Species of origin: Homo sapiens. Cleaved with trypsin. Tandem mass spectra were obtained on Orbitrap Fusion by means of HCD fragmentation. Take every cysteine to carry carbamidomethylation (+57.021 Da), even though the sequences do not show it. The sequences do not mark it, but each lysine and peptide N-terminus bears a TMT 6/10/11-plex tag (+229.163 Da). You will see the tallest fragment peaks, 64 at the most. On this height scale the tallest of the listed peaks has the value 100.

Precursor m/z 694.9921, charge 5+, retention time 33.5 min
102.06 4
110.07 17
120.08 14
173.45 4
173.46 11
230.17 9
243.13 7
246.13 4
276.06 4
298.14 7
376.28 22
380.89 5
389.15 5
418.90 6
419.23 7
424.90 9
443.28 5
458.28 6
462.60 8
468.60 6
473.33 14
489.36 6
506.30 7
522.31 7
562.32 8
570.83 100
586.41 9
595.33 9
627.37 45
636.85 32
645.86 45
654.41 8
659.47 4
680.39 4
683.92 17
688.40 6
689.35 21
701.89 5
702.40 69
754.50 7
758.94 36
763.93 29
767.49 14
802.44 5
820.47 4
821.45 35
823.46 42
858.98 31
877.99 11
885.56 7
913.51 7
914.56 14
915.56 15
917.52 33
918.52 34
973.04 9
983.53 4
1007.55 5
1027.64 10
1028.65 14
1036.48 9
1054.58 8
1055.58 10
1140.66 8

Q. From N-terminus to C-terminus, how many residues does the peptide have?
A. The peptide is 26 residues long.

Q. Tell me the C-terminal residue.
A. K, that is, lysine.

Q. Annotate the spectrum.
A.
  376.28 y1 +K
  522.31 y7²⁺
  1140.66 y8 +P
  570.83 y8²⁺
  380.89 y8³⁺
  627.37 y9²⁺ +L
  683.92 y10²⁺ +I
  763.93 y11²⁺ +C
  821.45 y12²⁺ +D
  877.99 y13²⁺ +L
  913.51 y14²⁺ +A
  595.33 b8²⁺
  645.86 b9²⁺ +T
  702.40 b10²⁺ +L
  758.94 b11²⁺ +L
  823.46 b12²⁺ +E
  858.98 b13²⁺ +A
  973.04 b15²⁺ +LD
  562.32 y8-NH3²⁺
  636.85 b9-H2O²⁺
  243.13 int. LE
  276.06 int. DC
  389.15 int. LDC
  102.06 imm. E
  230.17 tag ion

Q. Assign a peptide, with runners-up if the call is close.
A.
* KDGNASGTTLLEALDCILPPTRPTDK, probability 0.98

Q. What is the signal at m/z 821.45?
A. That peak, m/z 821.45, is y12²⁺: the last 12 residues (DCILPPTRPTDK), charge 2+.

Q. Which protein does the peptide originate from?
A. Elongation factor 1-alpha 1 (EEF1A1, P68104), residues 219 to 244 (shared; other genes: 1).